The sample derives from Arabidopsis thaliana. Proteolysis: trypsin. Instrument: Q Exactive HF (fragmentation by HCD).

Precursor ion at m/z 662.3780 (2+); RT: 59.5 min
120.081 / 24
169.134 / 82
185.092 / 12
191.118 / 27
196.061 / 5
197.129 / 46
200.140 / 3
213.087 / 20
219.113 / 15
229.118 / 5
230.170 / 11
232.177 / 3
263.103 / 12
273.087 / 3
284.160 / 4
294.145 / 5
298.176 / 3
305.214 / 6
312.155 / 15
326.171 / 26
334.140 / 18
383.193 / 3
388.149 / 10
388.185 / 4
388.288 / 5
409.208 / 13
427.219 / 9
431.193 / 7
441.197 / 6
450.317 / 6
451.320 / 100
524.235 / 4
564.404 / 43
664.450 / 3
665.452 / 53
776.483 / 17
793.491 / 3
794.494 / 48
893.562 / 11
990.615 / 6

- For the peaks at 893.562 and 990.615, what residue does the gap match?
  Here the gap is 97.053, a match for proline (P) with its residue mass of 97.053.

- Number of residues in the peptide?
  The peptide has 9 residues.

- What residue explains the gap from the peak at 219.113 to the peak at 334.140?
  Gap 115.027: aspartate (D), residue mass 115.027.

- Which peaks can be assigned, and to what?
  120.081 → imm(F)
169.134 → PV-CO internal
185.092 → DP-CO internal
191.118 → a2
197.129 → PV internal
213.087 → DP internal
219.113 → b2
229.118 → VE internal
263.103 → FD internal
305.214 → cleaved tag
312.155 → DPV internal
326.171 → PVE internal
334.140 → b3
427.219 → PVET internal
431.193 → b4
441.197 → DPVE internal
451.320 → y1
564.404 → y2
665.452 → y3
776.483 → y4-H2O
794.494 → y4
893.562 → y5
990.615 → y6

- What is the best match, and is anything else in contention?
  1. AFDPVETIK(tmtpro) | 99%

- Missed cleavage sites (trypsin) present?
  The peptide contains none.